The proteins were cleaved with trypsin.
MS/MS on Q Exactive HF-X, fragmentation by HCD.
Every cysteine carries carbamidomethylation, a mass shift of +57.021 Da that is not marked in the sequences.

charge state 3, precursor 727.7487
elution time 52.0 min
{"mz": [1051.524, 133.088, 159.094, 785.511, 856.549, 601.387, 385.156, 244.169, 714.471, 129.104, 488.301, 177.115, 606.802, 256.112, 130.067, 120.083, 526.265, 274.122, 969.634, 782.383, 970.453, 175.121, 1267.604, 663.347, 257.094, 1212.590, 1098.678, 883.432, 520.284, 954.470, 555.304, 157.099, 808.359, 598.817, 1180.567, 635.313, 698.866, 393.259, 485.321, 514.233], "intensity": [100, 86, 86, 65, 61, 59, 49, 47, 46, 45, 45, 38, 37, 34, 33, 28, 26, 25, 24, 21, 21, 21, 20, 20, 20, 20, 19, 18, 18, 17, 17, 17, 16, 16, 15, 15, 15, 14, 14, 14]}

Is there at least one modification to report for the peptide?
No, none to report.

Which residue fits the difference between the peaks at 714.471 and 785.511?
Spacing 71.040 -> alanine (A), residue mass 71.037.

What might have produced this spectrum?
GVNDQKEQALELAALLANKR
Match probability: 99%

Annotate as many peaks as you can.
- y(7), 785.511
- y(8), 856.549
- y(5), 601.387
- y(6), 714.471
- a(2), 129.104
- y(4), 488.301
- b(11)^2, 606.802
- y(9), 969.634
- y(1), 175.121
- b(12)^2, 663.347
- y(10), 1098.678
- b(2), 157.099
- b(13)^2, 698.866
- y(7)^2, 393.259
- y(9)^2, 485.321
- b(5), 514.233

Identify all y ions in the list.
y1, y4, y5, y6, y7, y8, y9 and y10.